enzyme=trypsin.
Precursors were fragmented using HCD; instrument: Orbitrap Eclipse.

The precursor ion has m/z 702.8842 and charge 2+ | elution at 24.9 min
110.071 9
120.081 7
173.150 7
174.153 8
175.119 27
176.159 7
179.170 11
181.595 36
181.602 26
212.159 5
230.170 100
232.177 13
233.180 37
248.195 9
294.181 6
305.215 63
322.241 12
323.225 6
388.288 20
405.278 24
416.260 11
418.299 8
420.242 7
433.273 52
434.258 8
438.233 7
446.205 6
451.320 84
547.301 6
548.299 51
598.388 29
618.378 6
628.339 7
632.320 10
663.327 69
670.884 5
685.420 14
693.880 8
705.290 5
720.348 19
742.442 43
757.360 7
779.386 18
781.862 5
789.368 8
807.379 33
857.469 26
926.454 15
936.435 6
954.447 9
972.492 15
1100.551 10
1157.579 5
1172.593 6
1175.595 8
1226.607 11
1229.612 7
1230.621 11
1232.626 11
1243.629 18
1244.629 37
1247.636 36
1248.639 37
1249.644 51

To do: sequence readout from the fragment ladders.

At charge 2+, a precursor m/z of 702.8842 gives a neutral mass of 1403.754 Da.

The y ladder begins at 19.018 (water plus a proton) and is read from the C-terminus:
y1 451.320: +432.302 = K(+304.21)
y2 598.388: +147.068 = F
y3 685.420: +87.032 = S
y4 742.442: +57.022 = G
y5 857.469: +115.027 = D
y6 972.492: +115.023 = D
From the end of the y ladder to the whole peptide (MH+): 432.27 = Q with the terminal +304.21

Take a proton (1.007) as the start and read the b series from the N-terminus:
b1 433.273: +432.266 = Q with the terminal +304.21
b2 548.299: +115.026 = D
b3 663.327: +115.028 = D
b4 720.348: +57.021 = G
b5 807.379: +87.031 = S
b6 954.447: +147.068 = F
Whole peptide (MH+, less water) minus the last b ion: 432.30 = K(+304.21)

Peptide matched to the spectrum: (tmtpro)-QDDGSFK(tmtpro), computed mass 1403.754 Da.

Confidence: near certain
Peak assignments:
mz,ion
451.320,y1
598.388,y2
685.420,y3
742.442,y4
857.469,y5
972.492,y6
433.273,b1
548.299,b2
663.327,b3
720.348,b4
807.379,b5
954.447,b6
789.368,b5-H2O
936.435,b6-H2O
405.278,a1
779.386,a5
926.454,a6
693.880,precursor-H2O++
120.081,Imm-F
305.215,whole tag